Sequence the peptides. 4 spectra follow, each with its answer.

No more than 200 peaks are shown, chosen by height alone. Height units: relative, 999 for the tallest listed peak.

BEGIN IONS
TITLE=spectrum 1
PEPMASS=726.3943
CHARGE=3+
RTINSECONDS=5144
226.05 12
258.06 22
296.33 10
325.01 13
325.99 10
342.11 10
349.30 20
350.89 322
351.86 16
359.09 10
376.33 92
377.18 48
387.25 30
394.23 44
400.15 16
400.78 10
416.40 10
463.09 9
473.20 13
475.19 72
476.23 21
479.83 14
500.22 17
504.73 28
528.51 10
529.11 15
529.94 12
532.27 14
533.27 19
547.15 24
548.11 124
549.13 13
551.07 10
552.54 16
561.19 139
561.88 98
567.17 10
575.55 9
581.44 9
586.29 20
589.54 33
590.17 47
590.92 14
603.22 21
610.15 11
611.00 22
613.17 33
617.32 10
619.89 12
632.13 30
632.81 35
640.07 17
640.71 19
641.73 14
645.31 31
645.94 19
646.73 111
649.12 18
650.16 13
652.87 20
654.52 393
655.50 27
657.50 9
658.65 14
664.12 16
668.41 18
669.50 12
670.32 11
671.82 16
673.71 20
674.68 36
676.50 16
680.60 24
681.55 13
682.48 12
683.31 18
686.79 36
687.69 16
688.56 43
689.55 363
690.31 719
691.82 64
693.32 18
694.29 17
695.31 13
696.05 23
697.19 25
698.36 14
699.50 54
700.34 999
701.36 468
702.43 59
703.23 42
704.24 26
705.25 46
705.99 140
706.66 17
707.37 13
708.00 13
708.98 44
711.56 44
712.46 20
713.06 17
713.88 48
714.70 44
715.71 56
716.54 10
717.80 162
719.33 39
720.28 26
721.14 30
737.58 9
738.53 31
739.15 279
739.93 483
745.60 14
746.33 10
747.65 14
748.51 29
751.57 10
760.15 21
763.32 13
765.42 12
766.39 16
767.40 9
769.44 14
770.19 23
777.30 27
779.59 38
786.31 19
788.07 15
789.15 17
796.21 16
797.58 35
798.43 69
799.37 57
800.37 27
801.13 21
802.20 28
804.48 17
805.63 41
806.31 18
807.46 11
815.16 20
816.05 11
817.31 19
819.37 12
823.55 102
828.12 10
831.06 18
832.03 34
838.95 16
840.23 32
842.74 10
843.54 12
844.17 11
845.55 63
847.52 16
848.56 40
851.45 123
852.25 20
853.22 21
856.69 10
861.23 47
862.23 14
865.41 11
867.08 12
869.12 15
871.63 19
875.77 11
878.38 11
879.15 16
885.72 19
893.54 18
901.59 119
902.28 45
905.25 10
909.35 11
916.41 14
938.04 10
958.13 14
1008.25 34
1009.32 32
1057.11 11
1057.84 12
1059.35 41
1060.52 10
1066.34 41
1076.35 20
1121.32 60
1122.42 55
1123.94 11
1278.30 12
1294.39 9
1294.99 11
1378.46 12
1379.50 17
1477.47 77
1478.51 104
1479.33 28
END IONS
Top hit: (tmt)-DFC(cam)LNEIGEAVPQVK(tmt) - 0.99
Modified residues: a TMT 6/10/11-plex tag on the N-terminus, carbamidomethylation on C3 and a TMT 6/10/11-plex tag on K15 | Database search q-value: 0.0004
Assigned peaks:
m/z 376.33: y1
m/z 475.19: y2
m/z 603.22: y3
m/z 700.34: y4
m/z 350.89: y4++
m/z 1008.25: b6
m/z 1121.32: b7
m/z 561.19: b7++
m/z 654.52: b9++
m/z 690.31: b10++
m/z 1477.47: b11
m/z 739.15: b11++
m/z 901.59: b14++
m/z 851.45: b13++ or a5
m/z 476.23: y2 M+1
m/z 701.36: y4 M+1

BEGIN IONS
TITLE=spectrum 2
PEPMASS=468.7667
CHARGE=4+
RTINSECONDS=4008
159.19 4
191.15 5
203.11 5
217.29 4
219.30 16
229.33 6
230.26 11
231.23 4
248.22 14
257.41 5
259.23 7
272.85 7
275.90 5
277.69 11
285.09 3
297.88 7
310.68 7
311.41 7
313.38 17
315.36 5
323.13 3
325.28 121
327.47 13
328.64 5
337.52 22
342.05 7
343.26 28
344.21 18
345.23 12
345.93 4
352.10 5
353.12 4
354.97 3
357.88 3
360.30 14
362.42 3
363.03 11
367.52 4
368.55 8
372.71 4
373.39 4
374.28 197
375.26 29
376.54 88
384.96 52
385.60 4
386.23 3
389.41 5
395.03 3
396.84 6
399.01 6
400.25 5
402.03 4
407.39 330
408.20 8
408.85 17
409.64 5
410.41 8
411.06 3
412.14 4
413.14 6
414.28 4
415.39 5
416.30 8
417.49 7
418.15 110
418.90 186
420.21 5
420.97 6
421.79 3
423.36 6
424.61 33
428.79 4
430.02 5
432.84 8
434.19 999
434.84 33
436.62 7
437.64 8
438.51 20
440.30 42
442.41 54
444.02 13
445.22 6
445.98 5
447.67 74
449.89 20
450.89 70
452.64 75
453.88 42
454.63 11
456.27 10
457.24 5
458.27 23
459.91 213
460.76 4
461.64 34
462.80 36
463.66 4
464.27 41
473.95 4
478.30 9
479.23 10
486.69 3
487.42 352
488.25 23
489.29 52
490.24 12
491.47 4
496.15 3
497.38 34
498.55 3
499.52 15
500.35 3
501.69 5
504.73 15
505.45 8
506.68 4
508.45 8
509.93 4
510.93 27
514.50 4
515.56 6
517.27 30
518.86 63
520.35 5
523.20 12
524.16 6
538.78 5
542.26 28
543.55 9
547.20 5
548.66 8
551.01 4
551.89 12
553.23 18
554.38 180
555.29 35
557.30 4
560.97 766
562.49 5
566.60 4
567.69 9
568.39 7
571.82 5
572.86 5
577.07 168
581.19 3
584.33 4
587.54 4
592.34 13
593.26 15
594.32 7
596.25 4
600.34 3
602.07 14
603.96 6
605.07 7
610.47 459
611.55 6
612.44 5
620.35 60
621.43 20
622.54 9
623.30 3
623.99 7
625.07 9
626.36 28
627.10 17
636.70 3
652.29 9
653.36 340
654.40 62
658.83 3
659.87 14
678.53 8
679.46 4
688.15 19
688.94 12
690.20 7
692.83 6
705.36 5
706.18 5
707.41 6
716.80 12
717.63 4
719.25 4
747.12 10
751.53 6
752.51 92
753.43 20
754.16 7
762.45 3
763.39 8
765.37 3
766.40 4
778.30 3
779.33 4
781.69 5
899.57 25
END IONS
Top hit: (tmt)-LPGGVVFHYRPGSTR - 0.99
Modified residues: a TMT 6/10/11-plex tag on the N-terminus | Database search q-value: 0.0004
Assigned peaks:
m/z 517.27: y5
m/z 418.90: y7++
m/z 487.42: y8++
m/z 325.28: y8+++
m/z 560.97: y9++
m/z 374.28: y9+++
m/z 610.47: y10++
m/z 407.39: y10+++
m/z 343.26: b1
m/z 440.30: b2
m/z 497.38: b3
m/z 554.38: b4
m/z 653.36: b5
m/z 752.51: b6
m/z 899.57: b7
m/z 518.86: b8++
m/z 498.55: b3 M+1
m/z 555.29: b4 M+1
m/z 654.40: b5 M+1
m/z 753.43: b6 M+1

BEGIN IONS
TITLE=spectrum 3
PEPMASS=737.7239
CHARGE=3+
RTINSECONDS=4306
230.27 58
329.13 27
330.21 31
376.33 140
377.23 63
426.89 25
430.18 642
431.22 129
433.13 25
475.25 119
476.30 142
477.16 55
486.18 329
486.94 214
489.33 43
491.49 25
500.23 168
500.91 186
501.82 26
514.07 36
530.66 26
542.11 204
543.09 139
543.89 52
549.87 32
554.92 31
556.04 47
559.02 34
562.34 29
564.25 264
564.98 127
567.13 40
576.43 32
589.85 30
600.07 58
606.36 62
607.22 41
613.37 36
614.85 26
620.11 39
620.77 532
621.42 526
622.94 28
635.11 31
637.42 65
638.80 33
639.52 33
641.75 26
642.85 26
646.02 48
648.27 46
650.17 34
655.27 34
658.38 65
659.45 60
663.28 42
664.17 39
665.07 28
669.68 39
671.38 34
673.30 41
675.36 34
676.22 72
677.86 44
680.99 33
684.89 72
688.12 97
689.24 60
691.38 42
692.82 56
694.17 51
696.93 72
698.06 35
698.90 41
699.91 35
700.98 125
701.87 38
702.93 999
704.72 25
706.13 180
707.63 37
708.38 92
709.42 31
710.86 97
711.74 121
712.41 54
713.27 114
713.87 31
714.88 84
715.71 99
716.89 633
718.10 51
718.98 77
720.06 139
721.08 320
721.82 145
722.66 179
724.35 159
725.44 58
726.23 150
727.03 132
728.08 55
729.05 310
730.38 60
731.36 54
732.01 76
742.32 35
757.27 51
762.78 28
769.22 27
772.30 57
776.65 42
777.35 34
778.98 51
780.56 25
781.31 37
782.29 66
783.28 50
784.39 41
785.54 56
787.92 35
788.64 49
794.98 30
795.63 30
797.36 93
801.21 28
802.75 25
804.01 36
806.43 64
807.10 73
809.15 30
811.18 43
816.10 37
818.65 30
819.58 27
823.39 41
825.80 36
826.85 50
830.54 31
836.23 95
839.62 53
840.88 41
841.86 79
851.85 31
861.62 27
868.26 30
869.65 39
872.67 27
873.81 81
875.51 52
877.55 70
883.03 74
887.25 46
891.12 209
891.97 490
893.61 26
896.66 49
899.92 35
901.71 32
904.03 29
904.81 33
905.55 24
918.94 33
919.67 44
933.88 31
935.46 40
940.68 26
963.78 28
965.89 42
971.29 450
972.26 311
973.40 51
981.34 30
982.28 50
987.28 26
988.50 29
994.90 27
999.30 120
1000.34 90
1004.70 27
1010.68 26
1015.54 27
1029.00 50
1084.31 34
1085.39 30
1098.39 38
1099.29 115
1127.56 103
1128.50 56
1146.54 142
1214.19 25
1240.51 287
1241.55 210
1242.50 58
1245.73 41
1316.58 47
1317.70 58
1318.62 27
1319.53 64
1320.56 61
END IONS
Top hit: (tmt)-NM(ox)PLANLQIPNC(cam)GLPSAR - 0.90
Modified residues: a TMT 6/10/11-plex tag on the N-terminus, oxidation on M2 and carbamidomethylation on C12 | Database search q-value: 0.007
Assigned peaks:
m/z 430.18: y4
m/z 971.29: y9
m/z 486.18: y9++
m/z 720.06: y13++
m/z 772.30: b5
m/z 999.30: b7
m/z 1127.56: b8
m/z 1240.51: b9
m/z 620.77: b9++
m/z 726.23: b11++
m/z 797.36: b12-H2O++
m/z 431.22: y4 M+1
m/z 972.26: y9 M+1
m/z 1000.34: b7 M+1
m/z 1128.50: b8 M+1
m/z 1241.55: b9 M+1

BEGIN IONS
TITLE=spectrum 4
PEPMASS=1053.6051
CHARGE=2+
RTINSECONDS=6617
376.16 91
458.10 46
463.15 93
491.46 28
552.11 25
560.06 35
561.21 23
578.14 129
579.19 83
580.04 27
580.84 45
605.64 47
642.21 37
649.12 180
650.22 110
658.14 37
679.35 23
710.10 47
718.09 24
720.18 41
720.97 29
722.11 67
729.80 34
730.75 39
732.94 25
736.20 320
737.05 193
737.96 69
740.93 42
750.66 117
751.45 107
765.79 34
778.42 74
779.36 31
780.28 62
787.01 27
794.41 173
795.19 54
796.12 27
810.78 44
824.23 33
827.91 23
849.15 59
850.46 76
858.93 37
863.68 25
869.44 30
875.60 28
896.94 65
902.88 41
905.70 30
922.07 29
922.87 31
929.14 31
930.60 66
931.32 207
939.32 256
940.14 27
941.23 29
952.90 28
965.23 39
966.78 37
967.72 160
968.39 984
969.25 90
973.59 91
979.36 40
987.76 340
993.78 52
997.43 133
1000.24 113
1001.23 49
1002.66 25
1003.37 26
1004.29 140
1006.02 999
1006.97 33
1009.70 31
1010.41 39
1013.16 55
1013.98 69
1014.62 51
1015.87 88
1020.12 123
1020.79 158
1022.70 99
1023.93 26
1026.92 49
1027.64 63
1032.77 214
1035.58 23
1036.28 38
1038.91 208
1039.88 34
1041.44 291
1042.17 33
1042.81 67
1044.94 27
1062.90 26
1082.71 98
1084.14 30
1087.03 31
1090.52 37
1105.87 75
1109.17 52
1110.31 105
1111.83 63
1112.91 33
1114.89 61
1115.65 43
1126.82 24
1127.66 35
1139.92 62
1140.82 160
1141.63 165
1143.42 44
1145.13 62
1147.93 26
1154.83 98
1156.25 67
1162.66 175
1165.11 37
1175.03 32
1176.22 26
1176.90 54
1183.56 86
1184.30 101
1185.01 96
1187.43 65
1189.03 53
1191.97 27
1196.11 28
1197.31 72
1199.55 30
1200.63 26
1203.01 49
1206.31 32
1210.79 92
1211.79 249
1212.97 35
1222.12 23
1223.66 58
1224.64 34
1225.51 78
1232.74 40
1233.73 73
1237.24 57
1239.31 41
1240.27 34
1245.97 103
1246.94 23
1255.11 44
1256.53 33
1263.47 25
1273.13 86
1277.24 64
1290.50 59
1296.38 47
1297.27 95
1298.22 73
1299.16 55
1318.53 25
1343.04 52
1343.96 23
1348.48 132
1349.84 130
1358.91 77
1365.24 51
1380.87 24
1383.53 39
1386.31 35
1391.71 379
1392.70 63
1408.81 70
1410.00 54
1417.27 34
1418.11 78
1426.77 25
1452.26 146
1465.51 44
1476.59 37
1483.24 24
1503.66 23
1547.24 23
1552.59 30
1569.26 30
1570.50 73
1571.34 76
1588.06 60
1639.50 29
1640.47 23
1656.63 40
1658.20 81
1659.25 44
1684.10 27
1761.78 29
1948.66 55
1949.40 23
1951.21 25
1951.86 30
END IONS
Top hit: (tmt)-DIALVQQLFEALC(cam)K(tmt) - 0.90
Modified residues: a TMT 6/10/11-plex tag on the N-terminus, carbamidomethylation on C13 and a TMT 6/10/11-plex tag on K14 | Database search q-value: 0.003
Assigned peaks:
m/z 376.16: y1
m/z 869.44: b6
m/z 997.43: b7
m/z 1082.71: a8

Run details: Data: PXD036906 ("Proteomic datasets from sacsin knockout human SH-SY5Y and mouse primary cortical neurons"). Sample source (organism): Mus musculus. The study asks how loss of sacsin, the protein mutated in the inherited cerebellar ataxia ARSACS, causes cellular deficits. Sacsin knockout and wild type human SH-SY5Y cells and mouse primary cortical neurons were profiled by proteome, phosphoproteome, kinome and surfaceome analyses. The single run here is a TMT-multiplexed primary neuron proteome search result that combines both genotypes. Enzymatic digestion was performed using trypsin. Fragmentation = CID. Fragment m/z values are accurate only to about 0.5.